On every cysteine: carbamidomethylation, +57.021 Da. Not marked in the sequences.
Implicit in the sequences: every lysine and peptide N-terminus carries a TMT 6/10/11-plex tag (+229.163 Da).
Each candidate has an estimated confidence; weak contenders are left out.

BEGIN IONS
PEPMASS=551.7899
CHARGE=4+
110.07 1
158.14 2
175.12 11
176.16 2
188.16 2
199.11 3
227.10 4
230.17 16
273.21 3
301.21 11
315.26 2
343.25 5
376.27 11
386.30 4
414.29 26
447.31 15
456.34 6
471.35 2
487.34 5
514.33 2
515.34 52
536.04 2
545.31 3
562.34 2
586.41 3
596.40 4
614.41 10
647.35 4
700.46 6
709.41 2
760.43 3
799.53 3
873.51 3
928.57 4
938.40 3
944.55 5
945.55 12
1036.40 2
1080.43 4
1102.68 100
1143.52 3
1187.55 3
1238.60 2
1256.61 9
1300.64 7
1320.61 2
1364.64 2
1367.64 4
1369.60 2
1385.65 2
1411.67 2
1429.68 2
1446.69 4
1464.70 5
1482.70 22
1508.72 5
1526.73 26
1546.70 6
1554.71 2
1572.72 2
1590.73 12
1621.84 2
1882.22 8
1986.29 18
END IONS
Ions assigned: nothing assigned
Best hit: no reliable match
Precursor neutral mass: 2203.130 Da

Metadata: Sampled organism(s): Nematostella vectensis. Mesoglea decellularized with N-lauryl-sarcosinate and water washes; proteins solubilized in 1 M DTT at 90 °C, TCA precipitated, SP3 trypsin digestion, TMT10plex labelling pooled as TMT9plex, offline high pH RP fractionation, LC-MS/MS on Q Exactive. Conditions of this sample: material: decellularized mesoglea (extracellular matrix). Enzyme used for proteolysis: trypsin. Analysis was carried out on Q Exactive.